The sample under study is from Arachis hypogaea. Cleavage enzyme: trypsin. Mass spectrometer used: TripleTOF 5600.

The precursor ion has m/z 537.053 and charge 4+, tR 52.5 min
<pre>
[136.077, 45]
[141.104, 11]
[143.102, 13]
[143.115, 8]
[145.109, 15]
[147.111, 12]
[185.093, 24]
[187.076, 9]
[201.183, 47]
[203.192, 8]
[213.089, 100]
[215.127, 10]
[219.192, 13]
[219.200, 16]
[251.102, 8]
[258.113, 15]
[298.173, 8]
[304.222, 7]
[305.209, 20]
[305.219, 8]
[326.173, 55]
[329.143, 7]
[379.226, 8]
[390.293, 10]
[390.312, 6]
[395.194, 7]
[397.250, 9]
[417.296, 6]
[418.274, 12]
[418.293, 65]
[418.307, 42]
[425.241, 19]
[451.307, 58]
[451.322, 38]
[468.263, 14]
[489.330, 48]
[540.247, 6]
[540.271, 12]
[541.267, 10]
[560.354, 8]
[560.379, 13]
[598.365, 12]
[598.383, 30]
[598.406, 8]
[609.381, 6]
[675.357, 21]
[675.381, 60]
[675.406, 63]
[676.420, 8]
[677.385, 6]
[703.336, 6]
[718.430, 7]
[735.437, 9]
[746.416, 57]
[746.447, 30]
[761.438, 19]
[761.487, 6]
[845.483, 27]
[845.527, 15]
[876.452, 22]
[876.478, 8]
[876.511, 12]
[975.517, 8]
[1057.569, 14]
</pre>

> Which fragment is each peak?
{"y1": 451.322, "y2": 598.383, "y3": 761.438, "y4": 876.478, "b1": 418.293, "b2": 489.330, "b3": 560.379, "b4": 675.406, "b5": 746.447, "b8": 1057.569, "PDL internal": 326.173, "AADA internal": 329.143, "VPDL internal": 425.241, "immonium Y": 136.077}

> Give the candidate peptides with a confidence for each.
{"(itraq8)-IAADAVPDLVDYFK(itraq8)": "high"}

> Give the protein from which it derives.
Aminopeptidase (Ahy_A08g038721, A0A445BU74), residues 619 to 632; number of other genes with the same peptide: 2.